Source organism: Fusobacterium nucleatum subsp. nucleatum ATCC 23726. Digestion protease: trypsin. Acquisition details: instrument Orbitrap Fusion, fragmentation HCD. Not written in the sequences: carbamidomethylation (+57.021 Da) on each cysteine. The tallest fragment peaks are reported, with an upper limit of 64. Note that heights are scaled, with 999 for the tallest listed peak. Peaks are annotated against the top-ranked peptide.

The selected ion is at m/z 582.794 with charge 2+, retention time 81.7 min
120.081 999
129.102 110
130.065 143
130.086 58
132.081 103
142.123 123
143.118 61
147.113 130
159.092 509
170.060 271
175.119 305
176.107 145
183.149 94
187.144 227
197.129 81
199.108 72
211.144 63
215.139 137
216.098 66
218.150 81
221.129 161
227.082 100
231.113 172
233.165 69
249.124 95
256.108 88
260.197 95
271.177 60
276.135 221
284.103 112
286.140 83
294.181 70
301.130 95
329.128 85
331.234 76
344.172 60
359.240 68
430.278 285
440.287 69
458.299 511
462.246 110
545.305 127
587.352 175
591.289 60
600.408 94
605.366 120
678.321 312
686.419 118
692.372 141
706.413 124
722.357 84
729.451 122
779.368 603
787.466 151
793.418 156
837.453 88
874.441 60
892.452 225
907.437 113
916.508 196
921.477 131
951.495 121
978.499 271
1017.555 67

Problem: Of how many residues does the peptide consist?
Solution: Length: 11 residues.

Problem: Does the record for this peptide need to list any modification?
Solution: The answer is no.

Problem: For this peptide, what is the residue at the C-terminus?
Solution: R, that is, arginine.

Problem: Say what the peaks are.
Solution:
| m/z | ion |
|---|---|
| 175.119 | y1 +R |
| 359.240 | y3 +AL |
| 430.278 | y4 +A |
| 545.305 | y5 +D |
| 692.372 | y6 +F |
| 793.418 | y7 +T |
| 921.477 | y9 +GA |
| 978.499 | y10 +G |
| 301.130 | b3 +WGG |
| 271.177 | y2-17 |
| 120.081 | imm F |
| 159.092 | imm W |

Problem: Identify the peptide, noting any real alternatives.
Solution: {"WGGATFDAALR": "high"}

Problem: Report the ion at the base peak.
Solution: m/z 120.081 = imm F; the immonium ion of phenylalanine.

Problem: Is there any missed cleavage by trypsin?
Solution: Zero missed sites.

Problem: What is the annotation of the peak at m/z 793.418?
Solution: Peak at m/z 793.418, assigned y7: the last 7 residues (TFDAALR), charge 1+.

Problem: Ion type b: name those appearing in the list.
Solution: b3.